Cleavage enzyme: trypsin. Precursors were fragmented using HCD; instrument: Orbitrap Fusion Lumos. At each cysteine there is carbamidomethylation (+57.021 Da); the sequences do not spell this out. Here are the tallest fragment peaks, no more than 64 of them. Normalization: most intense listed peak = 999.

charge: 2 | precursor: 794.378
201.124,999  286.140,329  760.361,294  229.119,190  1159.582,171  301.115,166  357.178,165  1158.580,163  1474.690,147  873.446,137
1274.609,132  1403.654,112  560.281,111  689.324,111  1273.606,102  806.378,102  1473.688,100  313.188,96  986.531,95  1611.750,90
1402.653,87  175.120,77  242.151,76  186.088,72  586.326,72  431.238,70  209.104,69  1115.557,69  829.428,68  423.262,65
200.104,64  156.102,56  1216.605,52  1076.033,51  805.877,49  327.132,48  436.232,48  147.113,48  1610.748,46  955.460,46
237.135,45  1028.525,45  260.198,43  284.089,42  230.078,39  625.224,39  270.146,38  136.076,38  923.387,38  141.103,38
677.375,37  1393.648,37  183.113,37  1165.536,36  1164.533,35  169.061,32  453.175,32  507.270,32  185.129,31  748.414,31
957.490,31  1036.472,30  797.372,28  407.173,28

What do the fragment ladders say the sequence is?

The precursor, m/z 794.378 with charge state 2+, has neutral mass 1586.741 Da.

y series, read from the C-terminus, starting from water plus a proton (19.018):
y1 147.113: +128.095 = K
y2 260.198: +113.085 = L/I
y3 423.262: +163.064 = Y
y4 586.326: +163.064 = Y
y6 829.428: +243.102 = a gap (could be D + K, or D + Q, or E + N, or G + W, in either order)
y7 957.490: +128.062 = Q
y8 1028.525: +71.035 = A
y9 1115.557: +87.032 = S
y10 1216.605: +101.048 = T
From the last y ion to the whole peptide (MH+): 371.14 = an unread stretch

b ions: N-terminus first, starting mass one proton (1.007):
b2 186.088: +185.081 = a gap (could be A + N, or G + Q, in either order)
b3 301.115: +115.027 = D

Between the cleavages of b 301.115 and y 1216.605, by the precursor mass: 71.04 = A

From these steps alone: [gap 185.081]DATSAQ[gap 243.102]YYLK. Each L may be isoleucine.

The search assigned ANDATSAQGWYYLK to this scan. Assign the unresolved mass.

AN weighs 185.080, for the gap of 185.081.
GW weighs 243.101, for the gap of 243.102.
Whole peptide: calculated 1586.737 Da, measured 1586.741.

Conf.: 99%
Peak identities: Y immonium (136.076) | y1 (147.113) | b2-NH3 (169.061) | b2 (186.088) | y2 (260.198) | b3-NH3 (284.089) | b3 (301.115) | y3 (423.262) | y4 (586.326) | y6 (829.428) | y7 (957.490) | y8 (1028.525) | y9 (1115.557) | y10 (1216.605)